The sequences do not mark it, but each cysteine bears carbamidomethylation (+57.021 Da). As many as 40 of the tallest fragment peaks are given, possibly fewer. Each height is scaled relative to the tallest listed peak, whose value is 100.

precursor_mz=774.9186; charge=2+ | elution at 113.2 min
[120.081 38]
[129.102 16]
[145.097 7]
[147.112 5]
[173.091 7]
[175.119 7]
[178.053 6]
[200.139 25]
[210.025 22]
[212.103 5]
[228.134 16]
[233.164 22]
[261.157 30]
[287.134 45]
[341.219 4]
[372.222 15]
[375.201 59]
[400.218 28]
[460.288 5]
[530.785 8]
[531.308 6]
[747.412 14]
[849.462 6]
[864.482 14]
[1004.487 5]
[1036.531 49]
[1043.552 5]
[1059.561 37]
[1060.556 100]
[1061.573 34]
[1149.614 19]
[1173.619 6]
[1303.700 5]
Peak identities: 147.112 y1; 531.308 y5; 864.482 y8; 1036.531 y10; 1149.614 y11; 173.091 b2; 287.134 b3; 400.218 b4; 129.102 y1-H2O; 145.097 a2; 372.222 a4; 341.219 internal NLI
Peptide call: TANLIGDGLYGVDLK (0.99)
Modifications: none
Calculated mass: 1547.8195 Da
Error: +2.0 ppm
Bonds covered: 7 of 14
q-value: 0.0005
Precursor neutral mass: 1547.823 Da

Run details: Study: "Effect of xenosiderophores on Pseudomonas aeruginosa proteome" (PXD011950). organism=Pseudomonas aeruginosa PAO1. Sample details: strain: PAO1; material: cell lysate; medium: iron-starvation medium. The peptides result from digestion with trypsin. The data come from Q Exactive.